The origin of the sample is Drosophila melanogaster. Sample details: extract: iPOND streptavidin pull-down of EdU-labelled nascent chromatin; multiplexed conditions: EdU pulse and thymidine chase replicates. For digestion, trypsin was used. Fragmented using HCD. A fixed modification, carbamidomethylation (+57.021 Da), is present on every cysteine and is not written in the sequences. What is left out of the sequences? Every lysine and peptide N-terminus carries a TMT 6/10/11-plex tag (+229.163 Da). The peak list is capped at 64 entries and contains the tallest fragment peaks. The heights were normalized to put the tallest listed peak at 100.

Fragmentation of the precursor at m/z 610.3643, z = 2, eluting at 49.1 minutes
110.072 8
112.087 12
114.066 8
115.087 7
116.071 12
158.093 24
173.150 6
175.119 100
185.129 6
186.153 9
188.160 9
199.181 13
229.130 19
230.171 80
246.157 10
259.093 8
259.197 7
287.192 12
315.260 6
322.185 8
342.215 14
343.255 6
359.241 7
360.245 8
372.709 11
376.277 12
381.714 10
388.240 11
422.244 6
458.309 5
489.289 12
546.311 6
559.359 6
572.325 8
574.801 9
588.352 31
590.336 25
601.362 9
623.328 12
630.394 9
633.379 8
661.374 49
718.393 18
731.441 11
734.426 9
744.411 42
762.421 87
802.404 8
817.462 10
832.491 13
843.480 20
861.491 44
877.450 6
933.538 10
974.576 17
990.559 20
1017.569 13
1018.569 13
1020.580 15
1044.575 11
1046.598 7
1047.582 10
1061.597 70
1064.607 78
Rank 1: GTTTATVLAR
Confidence in the match: 0.99
Alternative assignments: none found
Mods: only the fixed ones | Elemental formula: C49[13C]4H95N14[15N]O17 | Theoretical neutral mass: 1218.7135 Da | Cleavages seen: 9 of 9 | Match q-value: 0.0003 | Order not fixed by the main ion series: none
Peak assignments: 112.087 [immonium R-NH3], 158.093 [y1-NH3], 175.119 [y1], 185.129 [int. LA], 229.130 [y2-NH3], 230.171 [tag ion], 246.157 [y2], 259.197 [a1], 287.192 [b1], 342.215 [y3-NH3], 359.241 [y3], 360.245 [a2], 388.240 [b2], 458.309 [y4], 489.289 [b3], 559.359 [y5], 572.325 [b4-H2O], 590.336 [b4], 601.362 [precursor-H2O 2+], 630.394 [y6], 633.379 [a5], 661.374 [b5], 731.441 [y7], 734.426 [a6], 744.411 [b6-H2O], 762.421 [b6], 832.491 [y8], 843.480 [b7-H2O], 861.491 [b7], 933.538 [y9], 974.576 [b8]